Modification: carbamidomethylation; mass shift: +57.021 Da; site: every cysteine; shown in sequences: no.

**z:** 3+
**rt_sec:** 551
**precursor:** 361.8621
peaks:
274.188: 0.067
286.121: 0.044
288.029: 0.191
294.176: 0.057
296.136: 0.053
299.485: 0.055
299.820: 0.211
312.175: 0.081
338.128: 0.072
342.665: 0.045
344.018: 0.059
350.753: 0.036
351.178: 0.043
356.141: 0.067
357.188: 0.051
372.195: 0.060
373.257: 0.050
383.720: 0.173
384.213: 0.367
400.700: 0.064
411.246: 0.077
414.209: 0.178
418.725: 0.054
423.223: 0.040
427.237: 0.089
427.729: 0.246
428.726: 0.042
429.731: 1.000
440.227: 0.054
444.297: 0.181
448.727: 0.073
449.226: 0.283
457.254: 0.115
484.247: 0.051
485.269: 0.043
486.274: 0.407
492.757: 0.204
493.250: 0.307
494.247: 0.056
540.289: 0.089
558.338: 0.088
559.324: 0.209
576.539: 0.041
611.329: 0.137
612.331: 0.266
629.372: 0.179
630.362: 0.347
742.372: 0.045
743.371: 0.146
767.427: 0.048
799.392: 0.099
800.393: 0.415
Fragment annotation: {"y2": 274.188, "y3": 373.257, "y7 2+": 383.720, "y8-NH3 2+": 418.725, "y8 2+": 427.237, "y4": 444.297, "y9-NH3 2+": 484.247, "y9 2+": 492.757, "y5": 558.338, "y6": 629.372}
Suggested sequence: VMSHANAVVR (99%)
Modifications: none; Formula: C45H78N16O13S; Error: -0.9 ppm; Share of listed intensity explained: 15%; Cleavages seen: 8 of 9; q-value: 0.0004; From protein: ABC transporter, ATP-binding protein (MXAN_2430, Q1D9M3); Position in protein: 214-223; Precursor neutral mass: 1082.564 Da
Another precursor seems to contribute: GQPGMAEVHR (3+), giving y3 411.246, y4 540.289, y5 611.329, y6 742.372, y7 799.392

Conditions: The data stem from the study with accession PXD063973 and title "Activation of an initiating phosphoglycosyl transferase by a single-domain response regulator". Species: Myxococcus xanthus DK 1622. Recorded for this sample: strain: DK1622 background; material: cells. Protease used: trypsin. Measured on Orbitrap Exploris 480 (HCD).